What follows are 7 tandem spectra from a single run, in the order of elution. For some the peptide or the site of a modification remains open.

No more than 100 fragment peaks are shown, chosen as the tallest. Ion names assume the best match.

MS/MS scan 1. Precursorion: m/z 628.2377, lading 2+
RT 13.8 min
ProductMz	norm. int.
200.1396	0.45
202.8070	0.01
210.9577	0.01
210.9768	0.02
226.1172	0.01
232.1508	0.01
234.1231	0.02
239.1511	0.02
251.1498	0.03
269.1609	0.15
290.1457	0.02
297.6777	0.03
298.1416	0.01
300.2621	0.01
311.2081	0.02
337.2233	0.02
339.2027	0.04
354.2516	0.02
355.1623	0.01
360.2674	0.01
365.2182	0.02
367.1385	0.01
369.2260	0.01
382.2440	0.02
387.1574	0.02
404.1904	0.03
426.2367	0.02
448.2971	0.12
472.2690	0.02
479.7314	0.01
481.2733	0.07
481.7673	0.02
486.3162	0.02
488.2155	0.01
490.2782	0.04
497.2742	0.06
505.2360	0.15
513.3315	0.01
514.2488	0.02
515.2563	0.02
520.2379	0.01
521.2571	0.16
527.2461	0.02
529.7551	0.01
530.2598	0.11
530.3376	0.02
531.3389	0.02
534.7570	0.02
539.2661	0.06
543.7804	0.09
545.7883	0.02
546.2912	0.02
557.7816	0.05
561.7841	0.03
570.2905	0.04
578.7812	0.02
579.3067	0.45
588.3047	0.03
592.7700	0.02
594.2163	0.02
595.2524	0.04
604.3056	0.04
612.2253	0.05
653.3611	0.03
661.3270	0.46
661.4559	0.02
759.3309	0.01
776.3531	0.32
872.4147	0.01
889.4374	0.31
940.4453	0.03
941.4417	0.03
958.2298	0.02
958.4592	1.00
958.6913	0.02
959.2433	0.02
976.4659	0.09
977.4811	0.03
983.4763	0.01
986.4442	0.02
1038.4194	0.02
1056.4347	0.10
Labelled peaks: b7-NH3 at 759.3309, b7 at 776.3531, b8-NH3 at 872.4147, b8 at 889.4374, b9-H3PO4 at 958.4592, b9-H2O at 1038.4194, b9 at 1056.4347
Putative peptide: QSSC(cam)LSLLS(ph)T(ph)
Chance of being right: 45%
Runners-up: anything else - 55%

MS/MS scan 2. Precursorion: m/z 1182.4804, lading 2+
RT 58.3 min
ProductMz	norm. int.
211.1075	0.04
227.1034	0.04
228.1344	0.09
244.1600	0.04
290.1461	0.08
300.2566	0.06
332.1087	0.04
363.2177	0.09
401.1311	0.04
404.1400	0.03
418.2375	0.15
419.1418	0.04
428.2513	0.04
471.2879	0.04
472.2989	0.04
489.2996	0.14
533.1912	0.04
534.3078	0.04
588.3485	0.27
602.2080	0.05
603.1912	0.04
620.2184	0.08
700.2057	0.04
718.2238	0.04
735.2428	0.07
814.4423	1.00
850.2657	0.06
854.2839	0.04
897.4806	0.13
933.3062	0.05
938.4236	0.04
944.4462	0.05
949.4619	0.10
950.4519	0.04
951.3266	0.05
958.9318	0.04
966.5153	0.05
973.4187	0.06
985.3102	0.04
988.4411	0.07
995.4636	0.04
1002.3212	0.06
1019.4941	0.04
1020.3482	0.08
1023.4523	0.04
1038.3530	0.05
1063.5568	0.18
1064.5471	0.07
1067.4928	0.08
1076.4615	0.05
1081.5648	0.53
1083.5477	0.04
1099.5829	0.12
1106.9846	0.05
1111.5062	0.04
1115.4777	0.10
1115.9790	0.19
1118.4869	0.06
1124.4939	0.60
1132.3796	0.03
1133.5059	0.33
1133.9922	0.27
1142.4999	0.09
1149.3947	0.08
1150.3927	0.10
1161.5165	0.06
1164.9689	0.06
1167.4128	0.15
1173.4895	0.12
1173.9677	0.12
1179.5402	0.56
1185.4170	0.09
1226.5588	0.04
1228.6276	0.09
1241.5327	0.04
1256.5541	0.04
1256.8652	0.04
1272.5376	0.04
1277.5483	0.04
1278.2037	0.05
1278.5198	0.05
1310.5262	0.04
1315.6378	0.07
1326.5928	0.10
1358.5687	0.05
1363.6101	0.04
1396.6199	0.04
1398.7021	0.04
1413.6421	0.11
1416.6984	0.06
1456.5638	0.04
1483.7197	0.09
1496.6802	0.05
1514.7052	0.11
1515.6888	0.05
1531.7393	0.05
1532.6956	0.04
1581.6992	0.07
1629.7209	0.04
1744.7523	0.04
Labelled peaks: internal PE at 227.1034, y2 at 290.1461, b3 at 332.1087, b4-H2O at 401.1311, internal SSND at 404.1400, y3 at 418.2375, b4 at 419.1418, internal EGIK at 428.2513, y5 at 588.3485, b6-H2O at 602.2080, b6-NH3 at 603.1912, b6 at 620.2184, b7-NH3 at 718.2238, b7 at 735.2428, y7 at 814.4423, b8 at 850.2657, y8-H3PO4 at 897.4806, b9-H2O at 933.3062, b9 at 951.3266, y17^2 at 973.4187, y8 at 995.4636, b10-H2O at 1020.3482, b10 at 1038.3530, y10-H3PO4 at 1081.5648, precursor-H3PO4^2 at 1133.5059, y10-H2O at 1161.5165, b11-H2O at 1167.4128, precursor-H2O^2 at 1173.4895, precursor-NH3^2 at 1173.9677, y10 at 1179.5402, b11 at 1185.4170, y11-H3PO4 at 1228.6276, y11 at 1326.5928, y12-NH3 at 1396.6199, y12 at 1413.6421, y13-H3PO4 at 1416.6984, y13-H2O at 1496.6802, y13 at 1514.7052, y14-H3PO4 at 1531.7393, y14 at 1629.7209, y15 at 1744.7523
Putative peptide: DSESSNDDTSFPST(ph)PEGIKDR
Chance of being right: 98%
PTMs: phosphorylation on T14
Chemical formula: C92H143N26O45P
Protein match: Reticulon-4 (RTN4, Q9NQC3)

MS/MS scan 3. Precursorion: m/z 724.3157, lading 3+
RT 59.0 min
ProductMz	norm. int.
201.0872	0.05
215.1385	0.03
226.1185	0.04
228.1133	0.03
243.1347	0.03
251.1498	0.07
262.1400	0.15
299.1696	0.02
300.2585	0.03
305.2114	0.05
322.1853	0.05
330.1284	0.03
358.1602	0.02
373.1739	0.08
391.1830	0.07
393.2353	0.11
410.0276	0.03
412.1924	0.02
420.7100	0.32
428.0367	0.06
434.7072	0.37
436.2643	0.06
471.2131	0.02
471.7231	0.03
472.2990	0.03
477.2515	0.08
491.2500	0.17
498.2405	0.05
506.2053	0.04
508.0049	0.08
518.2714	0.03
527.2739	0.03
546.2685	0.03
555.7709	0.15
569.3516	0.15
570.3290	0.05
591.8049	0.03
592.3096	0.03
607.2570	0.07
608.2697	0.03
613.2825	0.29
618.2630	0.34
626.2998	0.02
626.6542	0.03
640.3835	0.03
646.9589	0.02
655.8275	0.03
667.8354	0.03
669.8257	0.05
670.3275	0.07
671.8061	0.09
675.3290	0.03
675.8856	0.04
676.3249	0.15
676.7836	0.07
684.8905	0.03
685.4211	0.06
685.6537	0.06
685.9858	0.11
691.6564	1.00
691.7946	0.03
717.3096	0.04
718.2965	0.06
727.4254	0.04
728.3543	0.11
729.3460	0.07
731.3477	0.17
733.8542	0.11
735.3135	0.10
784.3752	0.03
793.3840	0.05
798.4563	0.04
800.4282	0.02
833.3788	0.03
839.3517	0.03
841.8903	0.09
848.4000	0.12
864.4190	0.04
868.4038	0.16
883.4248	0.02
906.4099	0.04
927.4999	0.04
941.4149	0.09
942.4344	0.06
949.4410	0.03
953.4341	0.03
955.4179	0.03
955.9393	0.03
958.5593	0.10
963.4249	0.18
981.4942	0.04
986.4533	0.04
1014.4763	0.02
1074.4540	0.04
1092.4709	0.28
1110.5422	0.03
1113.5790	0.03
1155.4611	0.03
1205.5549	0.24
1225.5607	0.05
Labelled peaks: internal LE-CO at 215.1385, internal LE at 243.1347, internal LH at 251.1498, y2 at 262.1400, internal LED at 358.1602, y3-H2O at 373.1739, y3 at 391.1830, b7-H3PO4^2 at 434.7072, b8-H3PO4^2 at 491.2500, y4 at 506.2053, b9-H3PO4^2 at 555.7709, y5 at 607.2570, b10-H3PO4^2 at 613.2825, b5-H3PO4 at 618.2630, b11-H3PO4^2 at 669.8257, b11-H3PO4^2 M+1 at 670.3275, y11^2 at 671.8061, precursor-H3PO4^3 at 691.6564, y6-H2O at 717.3096, y6-NH3 at 718.2965, y12^2 at 728.3543, b6-H3PO4 at 731.3477, b12-H3PO4^2 at 733.8542, y6 at 735.3135, b13-H3PO4^2 at 784.3752, b13^2 at 833.3788, b14-H3PO4^2 at 841.8903, y7 at 848.4000, b7-H3PO4 at 868.4038, b15-H3PO4^2 at 906.4099, b15^2 at 955.4179, y8 at 963.4249, b8-H3PO4 at 981.4942, y9-H2O at 1074.4540, y9 at 1092.4709, b9-H3PO4 at 1110.5422, y10 at 1205.5549, b10-H3PO4 at 1225.5607
Putative peptide: YS(ph)RNDLHLEDIQTDEDK
Chance of being right: 99%
PTMs: phosphorylation on S2
Chemical formula: C87H136N25O38P
Protein match: Centrosomal protein of 97 kDa (CEP97, Q8IW35)

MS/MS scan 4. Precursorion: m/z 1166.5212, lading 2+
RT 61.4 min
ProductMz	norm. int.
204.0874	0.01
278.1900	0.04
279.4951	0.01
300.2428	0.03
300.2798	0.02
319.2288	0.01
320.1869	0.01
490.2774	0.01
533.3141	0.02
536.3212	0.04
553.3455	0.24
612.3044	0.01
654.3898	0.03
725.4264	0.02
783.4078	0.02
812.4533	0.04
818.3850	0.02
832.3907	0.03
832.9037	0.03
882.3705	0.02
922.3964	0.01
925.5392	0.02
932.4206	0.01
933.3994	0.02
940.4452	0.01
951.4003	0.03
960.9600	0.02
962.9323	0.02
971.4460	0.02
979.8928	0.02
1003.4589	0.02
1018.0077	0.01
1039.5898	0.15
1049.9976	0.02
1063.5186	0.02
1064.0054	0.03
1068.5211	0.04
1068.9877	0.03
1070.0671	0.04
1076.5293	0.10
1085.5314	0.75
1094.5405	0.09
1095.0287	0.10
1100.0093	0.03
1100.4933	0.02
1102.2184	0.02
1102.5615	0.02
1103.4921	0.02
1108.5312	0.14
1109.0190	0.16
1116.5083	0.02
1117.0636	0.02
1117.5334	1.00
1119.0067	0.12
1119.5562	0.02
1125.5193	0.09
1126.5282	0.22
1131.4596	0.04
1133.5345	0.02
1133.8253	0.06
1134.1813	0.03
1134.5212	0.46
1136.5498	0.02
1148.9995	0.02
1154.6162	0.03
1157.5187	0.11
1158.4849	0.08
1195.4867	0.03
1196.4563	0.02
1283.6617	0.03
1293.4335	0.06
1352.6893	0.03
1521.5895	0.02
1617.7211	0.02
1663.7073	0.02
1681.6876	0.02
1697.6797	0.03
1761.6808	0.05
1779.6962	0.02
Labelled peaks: y5-NH3 at 536.3212, y5 at 553.3455, y6 at 654.3898, y7 at 725.4264, y15-H3PO4^2 at 783.4078, y8 at 812.4533, y15^2 at 832.3907, b8 at 882.3705, y9 at 925.5392, y17^2 at 932.4206, b9-H3PO4 at 951.4003, y10 at 1039.5898, precursor-H3PO4^2 at 1117.5334, y11 at 1154.6162, precursor-H2O^2 at 1157.5187, b11-H3PO4 at 1195.4867, y12 at 1283.6617, b11 at 1293.4335, y13-H3PO4 at 1352.6893, b16-H3PO4 at 1681.6876, b16-H2O at 1761.6808, b16 at 1779.6962
Putative peptide: YGTM(ox)AEGRS(ph)EDNLSATPPALR
Chance of being right: 99%
PTMs: oxidation on M4 and phosphorylation on S9
Chemical formula: C93H151N28O38PS
Protein match: GTPase IMAP family member 5 (GIMAP5, Q96F15)

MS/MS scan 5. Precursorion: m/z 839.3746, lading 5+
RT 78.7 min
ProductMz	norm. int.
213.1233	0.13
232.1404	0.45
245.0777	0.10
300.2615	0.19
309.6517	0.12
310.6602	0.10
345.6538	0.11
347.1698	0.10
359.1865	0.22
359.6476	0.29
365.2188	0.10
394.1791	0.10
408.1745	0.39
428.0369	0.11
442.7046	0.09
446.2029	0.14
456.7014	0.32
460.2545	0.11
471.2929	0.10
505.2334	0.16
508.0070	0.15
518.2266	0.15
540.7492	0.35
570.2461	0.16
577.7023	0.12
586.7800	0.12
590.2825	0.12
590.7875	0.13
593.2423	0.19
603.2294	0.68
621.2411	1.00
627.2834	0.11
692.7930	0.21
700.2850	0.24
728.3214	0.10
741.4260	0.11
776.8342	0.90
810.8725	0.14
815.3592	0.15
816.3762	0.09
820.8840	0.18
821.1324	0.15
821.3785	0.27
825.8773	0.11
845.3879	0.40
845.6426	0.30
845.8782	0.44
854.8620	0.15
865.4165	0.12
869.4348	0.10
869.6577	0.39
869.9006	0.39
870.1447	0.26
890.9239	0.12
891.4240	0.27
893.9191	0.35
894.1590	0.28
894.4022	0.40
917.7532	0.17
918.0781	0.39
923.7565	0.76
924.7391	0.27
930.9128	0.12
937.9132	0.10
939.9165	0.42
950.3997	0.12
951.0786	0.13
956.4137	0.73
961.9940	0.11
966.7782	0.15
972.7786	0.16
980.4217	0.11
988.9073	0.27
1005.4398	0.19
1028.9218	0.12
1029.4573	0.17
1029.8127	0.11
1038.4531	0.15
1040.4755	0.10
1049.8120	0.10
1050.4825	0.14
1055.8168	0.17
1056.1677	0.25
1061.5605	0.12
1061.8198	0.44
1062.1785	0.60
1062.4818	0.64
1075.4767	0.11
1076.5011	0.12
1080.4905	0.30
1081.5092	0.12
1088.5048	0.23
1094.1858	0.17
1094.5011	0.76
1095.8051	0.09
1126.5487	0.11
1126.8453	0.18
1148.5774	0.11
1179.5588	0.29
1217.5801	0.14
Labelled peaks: y2 at 232.1404, y5^2 at 309.6517, b6-H3PO4^2 at 310.6602, y3 at 347.1698, b7-H3PO4^2 at 359.1865, b6^2 at 359.6476, internal PPAV at 365.2188, b7^2 at 408.1745, y8^2 at 446.2029, b8^2 at 456.7014, internal PAPPP at 460.2545, b9^2 at 505.2334, y15^3 at 518.2266, b10^2 at 540.7492, b11^2 at 590.2825, b11^2 M+1 at 590.7875, a5 at 593.2423, b5-H2O at 603.2294, b5 at 621.2411, y13^2 at 692.7930, b6-H2O at 700.2850, y14^2 at 728.3214, y15^2 at 776.8342, b7 at 815.3592, y17-H3PO4^2 at 854.8620, b8-H2O at 894.4022, y19-H3PO4^2 at 939.9165, y28^3 at 956.4137, y19^2 at 988.9073, y29^3 at 1005.4398, y30^3 at 1038.4531, b10-H2O at 1062.4818, b10 at 1080.4905, y32^3 at 1094.5011, y33^3 at 1126.8453, b11 at 1179.5588
Putative peptide: ERS(ph)PAPPPPAVFPAARPEPGDGLSS(ph)PAGGSYETGDRDDGR
Chance of being right: 75%
Runners-up: ERS(ph)PAPPPPAVFPAARPEPGDGLS(ph)SPAGGSYETGDRDDGR - 15%
Too few site-determining ions to place the modification firmly.
Protein match: Myocyte-specific enhancer factor 2D (MEF2D, Q14814)

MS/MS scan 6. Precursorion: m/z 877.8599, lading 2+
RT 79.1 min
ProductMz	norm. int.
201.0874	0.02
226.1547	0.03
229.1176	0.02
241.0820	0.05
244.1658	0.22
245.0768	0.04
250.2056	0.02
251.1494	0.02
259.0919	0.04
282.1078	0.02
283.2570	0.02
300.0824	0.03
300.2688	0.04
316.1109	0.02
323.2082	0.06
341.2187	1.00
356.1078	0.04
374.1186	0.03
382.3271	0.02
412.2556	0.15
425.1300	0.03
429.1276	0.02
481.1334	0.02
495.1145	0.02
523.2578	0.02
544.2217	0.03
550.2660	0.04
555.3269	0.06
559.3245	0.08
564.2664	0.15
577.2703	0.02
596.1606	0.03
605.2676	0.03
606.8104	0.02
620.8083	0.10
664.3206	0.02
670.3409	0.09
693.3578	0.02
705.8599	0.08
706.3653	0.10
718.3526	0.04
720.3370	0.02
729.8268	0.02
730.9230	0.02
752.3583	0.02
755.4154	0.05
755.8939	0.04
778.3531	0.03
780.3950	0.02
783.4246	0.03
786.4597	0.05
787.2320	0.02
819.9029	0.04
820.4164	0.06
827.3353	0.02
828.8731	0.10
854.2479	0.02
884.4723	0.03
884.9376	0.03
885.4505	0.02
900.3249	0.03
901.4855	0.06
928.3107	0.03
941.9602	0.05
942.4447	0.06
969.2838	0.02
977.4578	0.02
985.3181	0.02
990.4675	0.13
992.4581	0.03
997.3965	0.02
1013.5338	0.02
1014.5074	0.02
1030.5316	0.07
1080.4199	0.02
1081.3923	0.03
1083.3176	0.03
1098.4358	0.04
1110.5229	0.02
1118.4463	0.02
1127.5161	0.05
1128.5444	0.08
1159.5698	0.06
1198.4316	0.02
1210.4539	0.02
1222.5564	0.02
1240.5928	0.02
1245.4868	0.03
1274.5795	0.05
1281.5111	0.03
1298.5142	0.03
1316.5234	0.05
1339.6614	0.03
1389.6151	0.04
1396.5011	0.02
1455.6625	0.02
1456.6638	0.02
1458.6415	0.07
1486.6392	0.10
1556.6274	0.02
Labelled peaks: y2-H2O at 226.1547, internal EE-H2O at 241.0820, y2 at 244.1658, internal DE at 245.0768, internal EE at 259.0919, y3-H2O at 323.2082, y3 at 341.2187, internal DEE-H2O at 356.1078, internal DEE at 374.1186, y4 at 412.2556, b4 at 481.1334, internal PS(ph)DD at 495.1145, y5 at 559.3245, b5 at 596.1606, y13-H3PO4^2 at 729.8268, y14-H3PO4^2 at 778.3531, y7 at 786.4597, y14^2 at 827.3353, precursor-H3PO4^2 at 828.8731, b7 at 854.2479, y8 at 901.4855, b8 at 969.2838, y9 at 1030.5316, b9 at 1083.3176, b10-H3PO4 at 1098.4358, y10 at 1159.5698, b11-H3PO4 at 1245.4868, y11 at 1274.5795, b12-H3PO4 at 1316.5234, y12 at 1389.6151, b12-H2O at 1396.5011, y13-H3PO4 at 1458.6415, y13 at 1556.6274
Putative peptide: TPS(ph)DDEEDNLFAPPK
Chance of being right: 98%
PTMs: phosphorylation on S3
Chemical formula: C72H108N17O32P

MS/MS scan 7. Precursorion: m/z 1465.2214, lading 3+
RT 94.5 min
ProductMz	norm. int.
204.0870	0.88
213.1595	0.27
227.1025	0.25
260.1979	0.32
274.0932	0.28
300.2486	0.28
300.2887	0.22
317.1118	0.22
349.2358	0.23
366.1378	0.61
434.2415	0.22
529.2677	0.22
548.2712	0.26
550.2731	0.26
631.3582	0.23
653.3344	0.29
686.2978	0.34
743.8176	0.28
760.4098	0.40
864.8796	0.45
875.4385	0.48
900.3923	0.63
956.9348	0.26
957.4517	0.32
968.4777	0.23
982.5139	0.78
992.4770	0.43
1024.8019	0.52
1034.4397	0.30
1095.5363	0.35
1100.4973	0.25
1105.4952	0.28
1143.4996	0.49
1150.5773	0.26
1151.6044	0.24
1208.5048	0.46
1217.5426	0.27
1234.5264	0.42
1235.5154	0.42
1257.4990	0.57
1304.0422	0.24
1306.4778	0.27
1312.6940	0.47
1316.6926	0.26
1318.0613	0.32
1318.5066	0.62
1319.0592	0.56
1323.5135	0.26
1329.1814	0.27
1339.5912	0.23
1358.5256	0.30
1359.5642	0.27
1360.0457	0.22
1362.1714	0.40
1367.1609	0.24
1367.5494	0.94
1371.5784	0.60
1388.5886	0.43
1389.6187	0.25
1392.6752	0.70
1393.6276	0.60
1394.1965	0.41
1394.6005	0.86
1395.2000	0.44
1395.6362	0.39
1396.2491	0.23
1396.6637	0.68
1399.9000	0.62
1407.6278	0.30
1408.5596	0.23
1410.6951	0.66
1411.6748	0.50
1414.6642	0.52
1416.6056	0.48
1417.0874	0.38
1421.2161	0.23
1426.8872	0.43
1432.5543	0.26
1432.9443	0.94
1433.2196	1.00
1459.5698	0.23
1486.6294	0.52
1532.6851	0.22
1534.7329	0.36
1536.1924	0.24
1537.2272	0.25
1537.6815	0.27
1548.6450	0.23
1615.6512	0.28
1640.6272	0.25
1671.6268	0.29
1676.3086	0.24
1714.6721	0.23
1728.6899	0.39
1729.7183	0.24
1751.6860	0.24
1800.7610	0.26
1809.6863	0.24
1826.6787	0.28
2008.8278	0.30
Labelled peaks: b2 at 213.1595, y2 at 260.1979, internal SND at 317.1118, b5 at 529.2677, y5 at 631.3582, y11^2 at 686.2978, y12^2 at 743.8176, y6 at 760.4098, y14^2 at 864.8796, y7 at 875.4385, y15^2 at 900.3923, y16^2 at 956.9348, b9 at 1034.4397, y9 at 1105.4952, y20^2 at 1143.4996, y10 at 1234.5264, y22-H3PO4^2 at 1235.5154, y23-H3PO4^2 at 1304.0422, y11 at 1371.5784, y24-H2O^2 at 1408.5596, precursor-H3PO4^3 at 1432.5543, precursor-NH3^3 at 1459.5698, y12 at 1486.6294, y13 at 1615.6512, y28-H2O^2 at 1671.6268, b15-H3PO4 at 1728.6899
Putative peptide: LVSNDNEFDS(ph)DEDEHS(ph)DSGNDLALEDHEDDDEEELLK
Chance of being right: 70%
Runners-up: LVSNDNEFDS(ph)DEDEHSDS(ph)GNDLALEDHEDDDEEELLK - 10%; LVSNDNEFDSDEDEHS(ph)DS(ph)GNDLALEDHEDDDEEELLK - 5%; LVS(ph)NDNEFDSDEDEHS(ph)DSGNDLALEDHEDDDEEELLK - 5%
Too few site-determining ions to place the modification firmly.
Protein match: Claspin (CLSPN, Q9HAW4)

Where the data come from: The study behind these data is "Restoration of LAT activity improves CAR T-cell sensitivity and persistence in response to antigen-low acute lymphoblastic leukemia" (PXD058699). Organism(s): Homo sapiens. The study asks why CD22BBz CAR T-cells respond poorly to antigen-low leukemia, using SILAC phosphoproteomics. CD22BBz CAR Jurkat cells were co-incubated for 15 minutes with NALM6 cells expressing wild-type or low CD22. Heavy and light CAR-Jurkat cells were mixed per replicate, with label-flip in two of four replicates. The sample: strain: Jurkat (CD22BBz CAR clone) co-incubated with NALM6; material: cells; time: 15 min co-incubation; extract: phosphopeptides (TiO2 and Fe-NTA enrichment); fraction: high pH fraction 5. The enzyme used for digestion was trypsin. Instrument: Q Exactive HF-X (fragmentation by HCD).